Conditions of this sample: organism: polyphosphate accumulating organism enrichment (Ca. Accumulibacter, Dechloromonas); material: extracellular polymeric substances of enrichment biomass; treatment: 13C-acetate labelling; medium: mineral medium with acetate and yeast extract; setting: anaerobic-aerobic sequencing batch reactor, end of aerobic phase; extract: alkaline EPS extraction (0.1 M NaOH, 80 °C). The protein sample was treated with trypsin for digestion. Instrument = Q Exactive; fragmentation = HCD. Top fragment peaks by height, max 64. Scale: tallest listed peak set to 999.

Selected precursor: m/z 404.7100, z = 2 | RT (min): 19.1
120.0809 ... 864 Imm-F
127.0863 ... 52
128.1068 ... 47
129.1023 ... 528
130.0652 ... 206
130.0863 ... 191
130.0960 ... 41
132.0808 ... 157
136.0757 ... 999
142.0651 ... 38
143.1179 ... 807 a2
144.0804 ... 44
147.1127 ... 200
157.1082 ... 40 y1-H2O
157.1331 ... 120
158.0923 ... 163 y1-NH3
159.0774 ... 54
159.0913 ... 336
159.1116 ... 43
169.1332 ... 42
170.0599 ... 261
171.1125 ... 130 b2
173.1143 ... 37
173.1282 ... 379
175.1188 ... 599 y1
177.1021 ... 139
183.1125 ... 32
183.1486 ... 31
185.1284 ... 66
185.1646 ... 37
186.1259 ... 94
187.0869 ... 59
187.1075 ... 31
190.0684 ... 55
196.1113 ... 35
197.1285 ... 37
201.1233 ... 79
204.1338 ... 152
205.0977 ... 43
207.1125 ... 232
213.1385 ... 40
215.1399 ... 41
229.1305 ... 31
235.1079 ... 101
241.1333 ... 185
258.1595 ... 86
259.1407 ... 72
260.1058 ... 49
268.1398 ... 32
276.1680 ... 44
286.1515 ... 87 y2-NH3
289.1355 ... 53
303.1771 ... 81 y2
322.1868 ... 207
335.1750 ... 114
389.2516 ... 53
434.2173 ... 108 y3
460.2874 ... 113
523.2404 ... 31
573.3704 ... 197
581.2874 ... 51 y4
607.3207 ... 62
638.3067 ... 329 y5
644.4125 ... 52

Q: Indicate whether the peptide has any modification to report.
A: None.

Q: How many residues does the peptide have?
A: Length: 7 residues.

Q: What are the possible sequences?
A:
* GLGFMQR: 98%

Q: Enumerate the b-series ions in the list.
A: b2.

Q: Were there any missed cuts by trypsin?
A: No.

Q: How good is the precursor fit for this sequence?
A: m/z (calc) = 404.7103; error = -0.9 ppm.

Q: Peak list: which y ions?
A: y1, y2, y3, y4 and y5.